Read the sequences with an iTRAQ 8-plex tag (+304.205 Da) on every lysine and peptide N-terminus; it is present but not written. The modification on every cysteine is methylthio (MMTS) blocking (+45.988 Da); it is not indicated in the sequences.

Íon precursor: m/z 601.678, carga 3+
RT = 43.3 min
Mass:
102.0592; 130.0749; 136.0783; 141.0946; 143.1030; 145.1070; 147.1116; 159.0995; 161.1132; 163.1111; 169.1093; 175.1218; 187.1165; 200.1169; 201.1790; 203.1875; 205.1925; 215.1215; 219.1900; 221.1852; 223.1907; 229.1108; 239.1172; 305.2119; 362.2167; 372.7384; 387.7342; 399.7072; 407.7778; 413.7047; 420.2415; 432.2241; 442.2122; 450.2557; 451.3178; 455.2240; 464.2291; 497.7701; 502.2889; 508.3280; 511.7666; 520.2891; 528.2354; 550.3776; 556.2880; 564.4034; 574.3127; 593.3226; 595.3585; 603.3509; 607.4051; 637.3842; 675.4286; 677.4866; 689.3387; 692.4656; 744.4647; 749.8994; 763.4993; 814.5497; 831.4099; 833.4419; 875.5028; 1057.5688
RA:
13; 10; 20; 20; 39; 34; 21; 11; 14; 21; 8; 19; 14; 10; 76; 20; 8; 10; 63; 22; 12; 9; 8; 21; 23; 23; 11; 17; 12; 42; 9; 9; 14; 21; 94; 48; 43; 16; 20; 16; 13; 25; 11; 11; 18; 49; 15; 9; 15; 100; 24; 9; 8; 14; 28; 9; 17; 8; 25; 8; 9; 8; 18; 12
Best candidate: GPN(+0.98)DHTIAQIK
P(correct): 0.95
Monoisotopic mass: 1802.0148 Da
Intensity explained: 30%
Cleavages seen: 8 of 10
Interpreted peaks:
ion	m/z
cleaved tag	305.21
b5^2+	413.70
y1	451.32
b6-H2O^2+	455.22
b6^2+	464.23
b7-H2O^2+	511.77
b8^2+	556.29
y2	564.40
b3	574.31
y3-NH3	675.43
b4	689.34
y3	692.47
y4	763.50

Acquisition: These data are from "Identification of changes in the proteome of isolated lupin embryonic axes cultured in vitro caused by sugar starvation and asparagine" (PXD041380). Organisms in this study: Lupinus albus and Lupinus mutabilis. The study asks how sugar starvation and asparagine feeding change the proteome of lupin embryonic axes, with a focus on lipid breakdown, peroxisomes and autophagy. Embryonic axes of white lupin and Andean lupin were isolated from imbibed seeds and cultured for 96 h in the dark on Heller medium with or without 60 mM sucrose, each with or without 35 mM asparagine. Proteins were compared by multiplexed iTRAQ labelling in three independent experiments. Sample details: material: embryonic axes; time: 96 h in vitro culture; medium: Heller medium. Digest: trypsin. Acquisition instrument: Q Exactive.